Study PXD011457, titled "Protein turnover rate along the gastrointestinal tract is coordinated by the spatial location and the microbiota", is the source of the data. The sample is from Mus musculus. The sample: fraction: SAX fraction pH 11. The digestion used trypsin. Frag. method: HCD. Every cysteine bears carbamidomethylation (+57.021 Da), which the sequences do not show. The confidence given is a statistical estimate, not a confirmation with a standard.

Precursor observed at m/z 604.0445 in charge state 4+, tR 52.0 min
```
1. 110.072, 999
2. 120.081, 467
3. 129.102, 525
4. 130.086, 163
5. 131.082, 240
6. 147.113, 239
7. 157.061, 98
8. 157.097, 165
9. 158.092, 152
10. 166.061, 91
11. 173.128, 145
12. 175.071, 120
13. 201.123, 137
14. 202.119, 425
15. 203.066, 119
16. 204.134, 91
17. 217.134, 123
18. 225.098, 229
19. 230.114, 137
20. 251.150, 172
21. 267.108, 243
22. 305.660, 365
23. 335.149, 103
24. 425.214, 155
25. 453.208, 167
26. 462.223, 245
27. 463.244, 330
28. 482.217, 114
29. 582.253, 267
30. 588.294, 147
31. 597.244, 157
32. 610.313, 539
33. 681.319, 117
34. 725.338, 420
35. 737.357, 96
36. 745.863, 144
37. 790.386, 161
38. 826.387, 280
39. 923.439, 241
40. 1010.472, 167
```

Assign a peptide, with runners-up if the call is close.
SDLHEVKQEHSISPTDFCRK
Estimated probability: 0.99

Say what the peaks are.
y1: 147.113
y3: 463.244
y4: 610.313
y4++: 305.660
y5: 725.338
y6: 826.387
y7: 923.439
y7++: 462.223
y8: 1010.472
b2: 203.066
b4: 453.208
b5: 582.253
b6: 681.319
b13++: 745.863
y1-H2O: 129.102
y1-NH3: 130.086
b13-NH3++: 737.357
a2: 175.071
a4: 425.214
internal SI-CO: 173.128
internal SI: 201.123
internal HS: 225.098
internal LH: 251.150
internal HE: 267.108
immonium H: 110.072
immonium F: 120.081

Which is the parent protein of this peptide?
Mitochondrial Rho GTPase 1 (Rhot1, Q8BG51), residues 542 to 561.